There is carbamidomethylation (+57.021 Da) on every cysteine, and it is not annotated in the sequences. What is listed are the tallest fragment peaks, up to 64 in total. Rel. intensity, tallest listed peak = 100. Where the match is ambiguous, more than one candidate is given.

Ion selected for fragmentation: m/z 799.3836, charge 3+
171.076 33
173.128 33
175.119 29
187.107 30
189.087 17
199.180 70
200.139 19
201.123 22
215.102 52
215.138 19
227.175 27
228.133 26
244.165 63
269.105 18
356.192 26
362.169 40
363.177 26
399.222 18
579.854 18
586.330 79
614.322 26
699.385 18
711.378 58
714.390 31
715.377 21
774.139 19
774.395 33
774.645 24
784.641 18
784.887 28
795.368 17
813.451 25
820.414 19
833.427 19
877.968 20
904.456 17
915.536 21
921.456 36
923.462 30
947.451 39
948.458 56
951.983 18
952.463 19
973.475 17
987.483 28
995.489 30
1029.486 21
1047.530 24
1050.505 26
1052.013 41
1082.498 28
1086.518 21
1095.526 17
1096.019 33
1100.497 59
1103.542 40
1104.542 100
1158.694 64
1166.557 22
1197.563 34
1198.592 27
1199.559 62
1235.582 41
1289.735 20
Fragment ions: 173.13 a_2 | 189.09 y_2-H2O | 201.12 b_2 | 228.13 int. GLG | 795.37 b_8 | 820.41 y_8 | 921.46 y_9 | 923.46 b_17^2+ | 951.98 b_18^2+ | 987.48 b_19^2+ | 1050.51 y_10 | 1052.01 b_20^2+ | 1082.50 b_11-H2O | 1086.52 b_21-H2O^2+ | 1095.53 b_21^2+ | 1096.02 b_21^2+ isotope | 1100.50 b_11 | 1197.56 y_11 | 1199.56 b_12
Candidates: {"SLGLGDHDFSAVFETIRGAQ[+0.9840]SST": 0.98}
Modified residues: deamidation on Q20
Molecular formula: C103H158N28O38
Error: -0.1 ppm
Intensity explained: 28%
Cleavages seen: 12 of 22
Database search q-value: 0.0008
Neutral mass: 2395.129 Da

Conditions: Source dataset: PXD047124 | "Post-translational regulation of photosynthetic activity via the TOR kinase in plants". This sample is of Nicotiana benthamiana origin. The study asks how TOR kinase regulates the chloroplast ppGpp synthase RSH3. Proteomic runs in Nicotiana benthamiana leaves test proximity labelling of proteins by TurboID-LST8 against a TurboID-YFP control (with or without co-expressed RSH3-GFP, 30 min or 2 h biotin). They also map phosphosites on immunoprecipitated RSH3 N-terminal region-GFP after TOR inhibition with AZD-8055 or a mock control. Experimental condition: material: leaf; treatment: vehicle (DMSO). Digestion enzyme: trypsin. MS/MS on Q Exactive, fragmentation by HCD.